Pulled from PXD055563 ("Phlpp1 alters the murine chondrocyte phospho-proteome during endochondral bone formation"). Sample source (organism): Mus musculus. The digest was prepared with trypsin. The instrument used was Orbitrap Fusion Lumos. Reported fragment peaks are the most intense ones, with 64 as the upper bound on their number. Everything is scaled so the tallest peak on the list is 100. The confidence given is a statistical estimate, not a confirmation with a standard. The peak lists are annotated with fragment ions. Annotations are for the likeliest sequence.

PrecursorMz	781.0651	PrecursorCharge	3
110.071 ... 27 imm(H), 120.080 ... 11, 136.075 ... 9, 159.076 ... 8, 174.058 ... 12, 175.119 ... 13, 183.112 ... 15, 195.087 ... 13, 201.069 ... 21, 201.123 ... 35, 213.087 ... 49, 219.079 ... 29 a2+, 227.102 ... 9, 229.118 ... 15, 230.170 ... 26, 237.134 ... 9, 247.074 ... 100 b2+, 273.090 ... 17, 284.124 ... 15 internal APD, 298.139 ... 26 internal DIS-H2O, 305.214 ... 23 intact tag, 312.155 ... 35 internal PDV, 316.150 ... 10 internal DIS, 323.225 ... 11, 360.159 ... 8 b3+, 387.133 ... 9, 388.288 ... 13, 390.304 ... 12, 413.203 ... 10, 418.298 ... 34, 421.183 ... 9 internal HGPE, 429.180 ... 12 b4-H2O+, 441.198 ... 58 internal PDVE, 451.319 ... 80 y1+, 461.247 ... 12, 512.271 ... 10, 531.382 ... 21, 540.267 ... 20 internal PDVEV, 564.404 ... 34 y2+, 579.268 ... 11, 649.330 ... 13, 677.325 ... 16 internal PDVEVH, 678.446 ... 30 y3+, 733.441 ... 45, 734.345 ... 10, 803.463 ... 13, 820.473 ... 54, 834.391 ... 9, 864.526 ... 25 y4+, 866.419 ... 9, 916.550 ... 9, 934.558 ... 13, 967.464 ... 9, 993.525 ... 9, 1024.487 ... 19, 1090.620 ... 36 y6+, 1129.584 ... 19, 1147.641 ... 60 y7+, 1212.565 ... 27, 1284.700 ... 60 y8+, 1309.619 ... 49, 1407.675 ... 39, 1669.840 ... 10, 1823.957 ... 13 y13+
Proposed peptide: MDISAPDVEVHGPEWNLK[TMTpro]
Confidence: secure, 99%
Modified residues: a TMTpro tag on K18
Formula: C98[13C]7H162N24[15N]2O32S
Calculated monoisotopic mass: 2340.1745 Da
Backbone bonds with an ion: 10 of 17
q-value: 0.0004
From protein: AHNAK nucleoprotein (Ahnak, E9Q616)
Taxon: Mus musculus
Measured neutral mass: 2340.173 Da